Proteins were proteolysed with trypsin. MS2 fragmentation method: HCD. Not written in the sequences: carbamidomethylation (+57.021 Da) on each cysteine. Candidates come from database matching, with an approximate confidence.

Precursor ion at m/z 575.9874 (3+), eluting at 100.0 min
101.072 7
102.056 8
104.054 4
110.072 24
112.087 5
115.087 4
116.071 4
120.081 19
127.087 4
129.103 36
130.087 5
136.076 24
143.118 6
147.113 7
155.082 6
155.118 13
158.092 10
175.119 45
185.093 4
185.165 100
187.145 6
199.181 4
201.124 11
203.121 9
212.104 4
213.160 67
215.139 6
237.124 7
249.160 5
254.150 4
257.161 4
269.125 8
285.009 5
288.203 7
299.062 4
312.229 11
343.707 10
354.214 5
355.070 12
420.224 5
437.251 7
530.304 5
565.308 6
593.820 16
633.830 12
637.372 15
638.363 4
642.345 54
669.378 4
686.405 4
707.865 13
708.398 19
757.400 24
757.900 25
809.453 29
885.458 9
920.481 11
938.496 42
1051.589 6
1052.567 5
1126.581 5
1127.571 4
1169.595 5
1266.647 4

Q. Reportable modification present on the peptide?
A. No, nothing to report.

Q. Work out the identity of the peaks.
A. a2 at 185.165, b2 at 213.160, y12^2+ at 642.345, y1 at 175.119, y14^2+ isotope at 757.900, y14^2+ at 757.400, y11^2+ at 593.820, y13^2+ at 707.865, y12-NH3^2+ at 633.830, b3 at 312.229, y5^2+ at 343.707, y1-NH3 at 158.092, y7-NH3 at 885.458, int. PGGG at 269.125, Q immonium at 101.072, int. IT-CO at 187.145, int. PG at 155.082, int. IT at 215.139, y10^2+ at 565.308, y11-NH3 at 1169.595, R-NH3 immonium at 112.087, y4 at 530.304, M immonium at 104.054, int. PG-CO at 127.087, int. PGG at 212.104, y5 at 686.405, y5-NH3 at 669.378, y12-NH3 at 1266.647

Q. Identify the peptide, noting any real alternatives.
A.
* IVVMPGGGITDRNLQR (prob. 99%)

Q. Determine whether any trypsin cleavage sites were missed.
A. Missed after R12; count 1.

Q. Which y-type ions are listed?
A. y1, y4, y5, y10, y11, y12, y13 and y14.

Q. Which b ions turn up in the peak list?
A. b2 and b3.